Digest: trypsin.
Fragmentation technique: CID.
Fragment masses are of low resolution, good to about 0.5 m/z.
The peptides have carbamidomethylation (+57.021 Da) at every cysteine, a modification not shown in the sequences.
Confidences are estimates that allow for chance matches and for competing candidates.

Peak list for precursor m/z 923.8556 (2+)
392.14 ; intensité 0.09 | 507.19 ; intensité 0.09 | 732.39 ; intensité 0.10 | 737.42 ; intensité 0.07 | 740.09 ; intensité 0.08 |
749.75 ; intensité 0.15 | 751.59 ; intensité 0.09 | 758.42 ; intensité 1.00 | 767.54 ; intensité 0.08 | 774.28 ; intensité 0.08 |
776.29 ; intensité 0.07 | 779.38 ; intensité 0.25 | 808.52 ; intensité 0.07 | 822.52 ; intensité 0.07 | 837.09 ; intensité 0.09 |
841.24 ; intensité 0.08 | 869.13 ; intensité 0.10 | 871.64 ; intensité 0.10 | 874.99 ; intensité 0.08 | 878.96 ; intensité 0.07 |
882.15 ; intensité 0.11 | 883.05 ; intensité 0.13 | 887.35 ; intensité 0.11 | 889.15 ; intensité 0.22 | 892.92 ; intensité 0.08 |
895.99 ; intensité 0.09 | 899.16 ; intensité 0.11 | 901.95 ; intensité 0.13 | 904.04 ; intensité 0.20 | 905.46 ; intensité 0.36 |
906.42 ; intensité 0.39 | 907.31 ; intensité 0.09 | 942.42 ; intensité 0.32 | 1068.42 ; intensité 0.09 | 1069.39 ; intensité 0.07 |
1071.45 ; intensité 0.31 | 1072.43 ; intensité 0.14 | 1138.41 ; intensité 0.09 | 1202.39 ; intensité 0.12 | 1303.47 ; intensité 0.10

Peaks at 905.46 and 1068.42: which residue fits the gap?
Spacing 162.96 -> tyrosine (Y), residue mass 163.06.

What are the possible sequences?
SDEPDTMEYCNLGCR, probability 99%

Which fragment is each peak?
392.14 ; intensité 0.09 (y3) | 507.19 ; intensité 0.09 (?) | 732.39 ; intensité 0.10 (?) | 737.42 ; intensité 0.07 (?) | 740.09 ; intensité 0.08 (?) |
749.75 ; intensité 0.15 (?) | 751.59 ; intensité 0.09 (?) | 758.42 ; intensité 1.00 (y12²⁺) | 767.54 ; intensité 0.08 (?) | 774.28 ; intensité 0.08 (?) |
776.29 ; intensité 0.07 (b7) | 779.38 ; intensité 0.25 (y6) | 808.52 ; intensité 0.07 (?) | 822.52 ; intensité 0.07 (?) | 837.09 ; intensité 0.09 (?) |
841.24 ; intensité 0.08 (?) | 869.13 ; intensité 0.10 (?) | 871.64 ; intensité 0.10 (?) | 874.99 ; intensité 0.08 (?) | 878.96 ; intensité 0.07 (?) |
882.15 ; intensité 0.11 (?) | 883.05 ; intensité 0.13 (?) | 887.35 ; intensité 0.11 (b8-H2O) | 889.15 ; intensité 0.22 (?) | 892.92 ; intensité 0.08 (?) |
895.99 ; intensité 0.09 (?) | 899.16 ; intensité 0.11 (?) | 901.95 ; intensité 0.13 (?) | 904.04 ; intensité 0.20 (?) | 905.46 ; intensité 0.36 (b8) |
906.42 ; intensité 0.39 (?) | 907.31 ; intensité 0.09 (?) | 942.42 ; intensité 0.32 (y7) | 1068.42 ; intensité 0.09 (b9) | 1069.39 ; intensité 0.07 (b9 iso1) |
1071.45 ; intensité 0.31 (y8) | 1072.43 ; intensité 0.14 (y8 iso1) | 1138.41 ; intensité 0.09 (?) | 1202.39 ; intensité 0.12 (y9) | 1303.47 ; intensité 0.10 (y10)

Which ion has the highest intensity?
Ion y12²⁺ is the peak at m/z 758.42: the last 12 residues (PDTMEYCNLGCR), charge 2+.

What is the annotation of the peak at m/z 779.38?
At m/z 779.38: y6, corresponding to the last 6 residues (CNLGCR), charge 1+.

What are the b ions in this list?
b7, b8 and b9.